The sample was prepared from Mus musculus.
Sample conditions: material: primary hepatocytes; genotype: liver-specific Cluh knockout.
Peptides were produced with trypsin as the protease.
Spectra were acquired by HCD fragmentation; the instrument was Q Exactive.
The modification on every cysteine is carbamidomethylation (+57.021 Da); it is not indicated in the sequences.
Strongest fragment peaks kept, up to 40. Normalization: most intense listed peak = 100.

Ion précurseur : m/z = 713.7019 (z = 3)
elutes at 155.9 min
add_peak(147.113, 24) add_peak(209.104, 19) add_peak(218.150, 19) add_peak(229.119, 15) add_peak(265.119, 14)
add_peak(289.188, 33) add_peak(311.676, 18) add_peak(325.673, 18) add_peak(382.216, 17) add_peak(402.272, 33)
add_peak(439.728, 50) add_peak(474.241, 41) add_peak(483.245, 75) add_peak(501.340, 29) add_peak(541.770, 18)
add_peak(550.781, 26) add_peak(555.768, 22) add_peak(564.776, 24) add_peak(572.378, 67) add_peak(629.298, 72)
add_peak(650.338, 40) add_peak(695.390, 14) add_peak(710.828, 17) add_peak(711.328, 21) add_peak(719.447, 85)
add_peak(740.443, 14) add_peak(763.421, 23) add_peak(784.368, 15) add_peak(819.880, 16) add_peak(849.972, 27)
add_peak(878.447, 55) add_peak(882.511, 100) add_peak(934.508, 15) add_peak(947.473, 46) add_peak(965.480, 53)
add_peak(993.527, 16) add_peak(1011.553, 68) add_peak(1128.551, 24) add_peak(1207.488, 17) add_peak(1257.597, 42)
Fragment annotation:
y1 147.113
y2 218.150
y3 289.188
y4 402.272
y5 501.340
y6 572.378
y7 719.447
y8 882.511
y9 1011.553
b2 209.104
b6 650.338
b6++ 325.673
b7 763.421
b7++ 382.216
b8 878.447
b8++ 439.728
b9 965.480
b9++ 483.245
b10 1128.551
b10++ 564.776
b11 1257.597
b11++ 629.298
b12++ 710.828
b13++ 784.368
b14++ 819.880
b9-H2O 947.473
b9-H2O++ 474.241
b10-H2O++ 555.768
internal-LD 229.119
b12++ 13C 711.328
Sequences that fit: {"AHDRAVLDSYEYFAVLAAK": "99%"}
Modifications: none
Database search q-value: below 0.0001
Source protein: Small ribosomal subunit protein uS10m (Mrps10, Q80ZK0)
Position in protein: 41-59
Protein's organism: Mus musculus
Neutral mass: 2138.084 Da